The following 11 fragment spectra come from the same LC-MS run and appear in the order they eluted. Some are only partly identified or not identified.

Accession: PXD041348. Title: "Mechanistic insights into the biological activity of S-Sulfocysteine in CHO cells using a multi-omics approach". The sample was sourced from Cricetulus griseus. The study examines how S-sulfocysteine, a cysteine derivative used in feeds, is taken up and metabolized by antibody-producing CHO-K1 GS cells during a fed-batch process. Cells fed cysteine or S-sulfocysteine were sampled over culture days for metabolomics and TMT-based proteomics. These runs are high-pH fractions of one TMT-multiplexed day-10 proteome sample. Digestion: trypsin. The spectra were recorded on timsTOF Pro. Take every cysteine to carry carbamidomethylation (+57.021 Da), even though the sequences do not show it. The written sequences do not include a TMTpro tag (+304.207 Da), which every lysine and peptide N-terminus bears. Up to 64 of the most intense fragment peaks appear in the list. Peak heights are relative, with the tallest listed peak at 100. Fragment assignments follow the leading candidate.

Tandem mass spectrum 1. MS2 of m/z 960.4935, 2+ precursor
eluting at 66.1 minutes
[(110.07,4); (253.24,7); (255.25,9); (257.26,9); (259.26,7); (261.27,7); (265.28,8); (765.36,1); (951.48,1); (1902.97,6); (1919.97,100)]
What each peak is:
110.07,immonium H
765.36,y(6)+
951.48,prec-H2O++
1919.97,prec+
Sequence: TGTITTFEHAHNMR [0.60]; or something else [0.40]

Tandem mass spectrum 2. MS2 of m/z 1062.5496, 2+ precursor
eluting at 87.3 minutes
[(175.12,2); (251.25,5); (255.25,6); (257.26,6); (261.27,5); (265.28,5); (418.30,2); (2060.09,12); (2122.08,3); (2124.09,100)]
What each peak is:
175.12,y(1)+
418.30,b(1)+
2124.09,prec+
Sequence: LPSGSGVASPTTGSAM(ox)DIR [0.60]; or something else [0.40]

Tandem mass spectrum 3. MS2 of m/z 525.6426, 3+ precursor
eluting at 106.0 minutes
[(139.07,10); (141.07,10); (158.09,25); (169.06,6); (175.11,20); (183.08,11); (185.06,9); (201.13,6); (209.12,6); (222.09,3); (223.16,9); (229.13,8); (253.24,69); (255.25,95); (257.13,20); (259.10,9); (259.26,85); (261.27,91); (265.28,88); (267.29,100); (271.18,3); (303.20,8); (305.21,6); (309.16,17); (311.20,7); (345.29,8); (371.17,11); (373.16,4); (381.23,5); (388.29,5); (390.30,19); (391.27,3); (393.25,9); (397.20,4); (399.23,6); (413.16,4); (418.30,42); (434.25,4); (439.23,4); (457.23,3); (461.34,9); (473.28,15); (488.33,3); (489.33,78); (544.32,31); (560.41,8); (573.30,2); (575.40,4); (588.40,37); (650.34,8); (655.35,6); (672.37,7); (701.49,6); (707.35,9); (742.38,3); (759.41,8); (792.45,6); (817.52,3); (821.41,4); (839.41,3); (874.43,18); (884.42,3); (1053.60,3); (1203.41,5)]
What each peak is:
158.09,y(1)-NH3+
257.13,internal-QAG
271.18,y(2)-NH3+
305.21,tag ion
390.30,a(1)+
399.23,y(3)-NH3+
418.30,b(1)+
461.34,a(2)+
473.28,y(4)+
489.33,b(2)+
544.32,y(5)+
560.41,a(3)+
588.40,b(3)+
655.35,y(6)-NH3+
672.37,y(6)+
701.49,b(4)+
742.38,y(7)-NH3+
759.41,y(7)+
874.43,y(8)+
Sequence: LAVLDSQAGQIR [0.99]
Precursor error: -3.3 ppm
Intensity explained: 31%

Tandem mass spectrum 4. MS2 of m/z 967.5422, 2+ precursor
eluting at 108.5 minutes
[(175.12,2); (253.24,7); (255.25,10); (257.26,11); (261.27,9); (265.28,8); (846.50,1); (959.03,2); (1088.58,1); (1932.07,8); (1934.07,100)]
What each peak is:
846.50,b(5)+
959.03,prec-NH3++
1088.58,y(9)+
1934.07,prec+
Sequence: QVSNLPQANYNLLR [0.60]; or something else [0.40]

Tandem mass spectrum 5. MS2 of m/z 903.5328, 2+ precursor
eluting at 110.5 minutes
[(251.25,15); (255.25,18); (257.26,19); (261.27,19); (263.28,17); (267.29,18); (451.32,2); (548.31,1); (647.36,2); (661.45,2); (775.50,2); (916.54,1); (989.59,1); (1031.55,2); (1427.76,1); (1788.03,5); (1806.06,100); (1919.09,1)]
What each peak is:
451.32,y(1)+
647.36,b(3)+
661.45,y(3)+
775.50,y(4)+
916.54,b(6)+
989.59,y(6)+
1806.06,prec+
Sequence: NEVGLVDNPLK [0.90]
Precursor error: -1.9 ppm
Intensity explained: 48%
Taxon: Cricetulus griseus

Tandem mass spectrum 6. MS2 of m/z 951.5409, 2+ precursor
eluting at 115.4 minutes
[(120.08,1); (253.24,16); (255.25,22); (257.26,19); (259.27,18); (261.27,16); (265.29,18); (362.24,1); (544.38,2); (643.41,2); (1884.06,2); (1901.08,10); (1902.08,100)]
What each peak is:
120.08,immonium F
362.24,b(1)+
544.38,a(3)+
643.41,b(4)+
1902.08,prec+
Sequence: GPLATAFSSSEVK [0.60]; or something else [0.40]

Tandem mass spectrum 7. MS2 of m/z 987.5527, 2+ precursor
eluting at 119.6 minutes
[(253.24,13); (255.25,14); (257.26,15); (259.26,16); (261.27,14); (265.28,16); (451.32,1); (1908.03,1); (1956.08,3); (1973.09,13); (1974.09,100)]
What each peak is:
451.32,y(1)+
1974.09,prec+
Sequence: AVASQLDCNFLK [0.60]; or something else [0.40]

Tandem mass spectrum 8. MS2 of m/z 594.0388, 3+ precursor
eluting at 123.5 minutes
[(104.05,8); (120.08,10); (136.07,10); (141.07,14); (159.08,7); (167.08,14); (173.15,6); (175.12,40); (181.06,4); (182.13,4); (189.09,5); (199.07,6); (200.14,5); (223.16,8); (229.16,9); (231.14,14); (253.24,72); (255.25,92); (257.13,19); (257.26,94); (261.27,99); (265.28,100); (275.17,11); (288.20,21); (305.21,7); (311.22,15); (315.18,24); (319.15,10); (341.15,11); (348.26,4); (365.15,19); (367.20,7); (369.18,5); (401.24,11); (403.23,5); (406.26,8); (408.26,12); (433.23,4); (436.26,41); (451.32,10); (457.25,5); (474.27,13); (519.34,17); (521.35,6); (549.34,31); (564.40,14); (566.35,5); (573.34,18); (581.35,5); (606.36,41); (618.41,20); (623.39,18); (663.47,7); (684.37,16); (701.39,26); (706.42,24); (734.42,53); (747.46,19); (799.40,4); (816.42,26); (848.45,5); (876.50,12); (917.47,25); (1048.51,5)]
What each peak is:
305.21,tag ion
406.26,b(1)+
451.32,y(1)+
519.34,b(2)+
564.40,y(2)+
573.34,y(7)-NH3++
618.41,b(3)+
663.47,y(3)+
747.46,b(4)+
876.50,b(5)+
Sequence: TIVEEQLVLK [0.90]
Precursor error: -3.2 ppm
Intensity explained: 10%
Apparently also in the isolation window: MLGQMTDQVADLR/3 at m/z 594.64, with y(1)+ 175.12, y(2)+ 288.20, y(3)+ 403.23, y(4)+ 474.27, b(2)+ 549.34, b(3)+ 606.36, y(6)+ 701.39, b(4)+ 734.42, y(7)+ 816.42, y(8)+ 917.47, y(9)+ 1048.51

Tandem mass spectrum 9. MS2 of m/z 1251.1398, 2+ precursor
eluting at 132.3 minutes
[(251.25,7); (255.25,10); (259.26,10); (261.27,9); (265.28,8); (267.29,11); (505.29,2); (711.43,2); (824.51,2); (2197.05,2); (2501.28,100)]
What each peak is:
505.29,b(2)+
711.43,y(3)+
824.51,y(4)+
2501.28,prec+
Sequence: AEPGSPDCDSPLFLPYK [0.60]; or something else [0.40]

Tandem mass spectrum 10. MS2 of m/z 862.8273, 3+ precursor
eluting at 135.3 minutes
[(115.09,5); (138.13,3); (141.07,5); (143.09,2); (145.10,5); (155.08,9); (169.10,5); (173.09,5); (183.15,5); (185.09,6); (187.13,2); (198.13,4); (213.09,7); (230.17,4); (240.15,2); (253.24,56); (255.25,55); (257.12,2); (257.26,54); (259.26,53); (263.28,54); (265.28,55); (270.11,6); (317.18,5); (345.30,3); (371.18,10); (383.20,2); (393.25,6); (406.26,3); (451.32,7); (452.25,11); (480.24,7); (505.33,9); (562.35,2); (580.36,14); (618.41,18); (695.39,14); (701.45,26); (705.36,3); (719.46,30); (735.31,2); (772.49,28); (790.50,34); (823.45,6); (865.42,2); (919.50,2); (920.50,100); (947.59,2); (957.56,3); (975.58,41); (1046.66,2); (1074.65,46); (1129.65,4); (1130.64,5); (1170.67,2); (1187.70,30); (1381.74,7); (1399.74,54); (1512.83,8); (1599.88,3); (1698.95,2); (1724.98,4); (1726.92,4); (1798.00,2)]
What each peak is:
145.10,internal-TA-CO
155.08,internal-GP
173.09,internal-TA
185.09,internal-PD-CO
213.09,internal-PD
257.12,internal-AAN
270.11,internal-PDG
406.26,b(1)+
451.32,y(1)+
480.24,internal-PDGPL
505.33,b(2)+
562.35,y(2)-H2O+
580.36,y(2)+
618.41,b(3)+
695.39,y(3)+
701.45,b(4)-H2O+
719.46,b(4)+
772.49,b(5)-H2O+
790.50,b(5)+
823.45,y(4)+
920.50,y(5)+
947.59,a(7)+
957.56,b(7)-H2O+
975.58,b(7)+
1046.66,a(8)+
1074.65,b(8)+
1130.64,y(7)+
1381.74,y(10)-H2O+
1399.74,y(10)+
1512.83,y(11)+
Sequence: TVLTAANVLPDGPLPQDEK [0.99]
Precursor error: +1.5 ppm
Intensity explained: 52%

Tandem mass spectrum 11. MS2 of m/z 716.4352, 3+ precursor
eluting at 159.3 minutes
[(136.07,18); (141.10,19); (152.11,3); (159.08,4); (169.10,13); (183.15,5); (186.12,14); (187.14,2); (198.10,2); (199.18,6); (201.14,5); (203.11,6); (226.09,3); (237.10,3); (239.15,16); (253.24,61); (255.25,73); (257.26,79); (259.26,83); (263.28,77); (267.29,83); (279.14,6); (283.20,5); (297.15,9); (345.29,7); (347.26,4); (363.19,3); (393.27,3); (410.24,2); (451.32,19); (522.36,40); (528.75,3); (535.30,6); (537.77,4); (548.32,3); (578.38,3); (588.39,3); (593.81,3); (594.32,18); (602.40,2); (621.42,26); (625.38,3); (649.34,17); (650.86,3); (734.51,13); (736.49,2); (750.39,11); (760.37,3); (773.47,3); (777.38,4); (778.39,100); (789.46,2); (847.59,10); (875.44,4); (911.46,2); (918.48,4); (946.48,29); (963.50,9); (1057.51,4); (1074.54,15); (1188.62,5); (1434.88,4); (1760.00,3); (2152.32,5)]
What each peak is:
297.15,internal-PAQ
410.24,internal-PAQL
451.32,y(1)+
522.36,y(2)+
535.30,b(2)+
621.42,y(3)+
649.34,b(3)+
734.51,y(4)+
750.39,a(4)+
760.37,b(4)-H2O+
778.39,b(4)+
847.59,y(5)+
875.44,b(5)+
918.48,a(6)+
946.48,b(6)+
1057.51,b(7)-NH3+
1074.54,b(7)+
Sequence: TENEPAQLLLLVAK [0.99]
Precursor error: -1.0 ppm
Intensity explained: 31%
Taxon: Cricetulus griseus